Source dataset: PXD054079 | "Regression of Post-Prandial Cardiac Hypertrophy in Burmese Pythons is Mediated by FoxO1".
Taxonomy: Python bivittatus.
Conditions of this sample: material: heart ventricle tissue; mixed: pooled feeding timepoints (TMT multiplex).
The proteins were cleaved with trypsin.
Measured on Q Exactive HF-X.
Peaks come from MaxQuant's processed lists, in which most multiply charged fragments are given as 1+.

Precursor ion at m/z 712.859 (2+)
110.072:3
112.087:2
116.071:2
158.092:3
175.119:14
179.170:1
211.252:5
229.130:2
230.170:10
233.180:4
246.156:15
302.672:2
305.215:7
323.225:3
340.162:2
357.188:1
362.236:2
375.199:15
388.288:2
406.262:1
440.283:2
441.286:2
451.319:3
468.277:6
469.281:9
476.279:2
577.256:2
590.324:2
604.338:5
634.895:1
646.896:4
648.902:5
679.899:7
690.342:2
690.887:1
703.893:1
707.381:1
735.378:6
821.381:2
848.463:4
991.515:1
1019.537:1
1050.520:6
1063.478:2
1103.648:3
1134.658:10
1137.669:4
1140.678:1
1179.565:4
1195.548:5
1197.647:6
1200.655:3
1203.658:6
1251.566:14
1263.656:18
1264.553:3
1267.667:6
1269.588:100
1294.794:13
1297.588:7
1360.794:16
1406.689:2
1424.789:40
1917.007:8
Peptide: [TMTpro]-GNQMISDEAR
How sure: 99%
Theoretical neutral mass: 1423.7050 Da
Cleavages seen: 8 of 9
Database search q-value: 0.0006
Species: Python bivittatus
Neutral mass: 1423.703 Da
Interpreted peaks: Imm-R-NH3 (112.087) | y1-NH3 (158.092) | y1 (175.119) | y2-NH3 (229.130) | y2 (246.156) | tag ion (305.215) | y3-H2O (357.188) | b1 (362.236) | y3 (375.199) | b2 (476.279) | y5 (577.256) | b3 (604.338) | y6 (690.342) | a4 (707.381) | b4 (735.378) | y7 (821.381) | b5 (848.463) | b7 (1050.520) | y9 (1063.478) | b8 (1179.565)